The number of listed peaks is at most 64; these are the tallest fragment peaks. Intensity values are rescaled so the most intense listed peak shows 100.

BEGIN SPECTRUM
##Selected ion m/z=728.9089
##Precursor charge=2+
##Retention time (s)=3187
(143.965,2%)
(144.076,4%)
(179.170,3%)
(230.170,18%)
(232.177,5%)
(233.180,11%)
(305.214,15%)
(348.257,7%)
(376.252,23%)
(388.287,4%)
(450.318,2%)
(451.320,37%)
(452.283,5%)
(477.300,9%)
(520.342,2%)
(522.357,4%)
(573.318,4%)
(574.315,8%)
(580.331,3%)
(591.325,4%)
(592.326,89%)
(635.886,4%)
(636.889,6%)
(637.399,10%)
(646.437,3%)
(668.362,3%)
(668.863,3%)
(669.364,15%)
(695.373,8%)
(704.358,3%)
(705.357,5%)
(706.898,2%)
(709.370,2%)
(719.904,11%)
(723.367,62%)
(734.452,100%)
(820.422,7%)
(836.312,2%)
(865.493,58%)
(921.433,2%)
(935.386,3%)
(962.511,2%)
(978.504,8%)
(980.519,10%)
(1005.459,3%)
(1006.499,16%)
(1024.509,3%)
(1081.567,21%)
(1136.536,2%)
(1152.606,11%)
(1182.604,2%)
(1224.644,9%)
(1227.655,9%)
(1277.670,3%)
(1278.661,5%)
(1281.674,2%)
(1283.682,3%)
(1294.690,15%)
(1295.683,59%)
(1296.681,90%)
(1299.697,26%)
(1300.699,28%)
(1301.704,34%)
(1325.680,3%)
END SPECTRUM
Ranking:
#1 (+304.21)-ATDMPWK(+304.21), 99%
Mass error: -0.6 ppm; Explained intensity: 55%; Protein: Serine/threonine-protein kinase MRCK alpha (Cdc42bpa, Q3UU96)
Identified fragments:
cleaved tag	305.214
a1	348.257
b1	376.252
y1	451.320
b2	477.300
b3-H2O	574.315
b3	592.326
y2	637.399
a4	695.373
b4-H2O	705.357
precursor-H2O(2+)	719.904
b4	723.367
y3	734.452
b5	820.422
y4	865.493
y5-H2O	962.511
a6	978.504
y5	980.519
b6	1006.499
y6	1081.567

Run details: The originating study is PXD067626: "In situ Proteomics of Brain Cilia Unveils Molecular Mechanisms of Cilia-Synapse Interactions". Derived from Mus musculus. Experimental condition: extract: streptavidin-enriched biotinylated proteins; fraction: fraction 8. Digested with trypsin. Peptides were fragmented with HCD.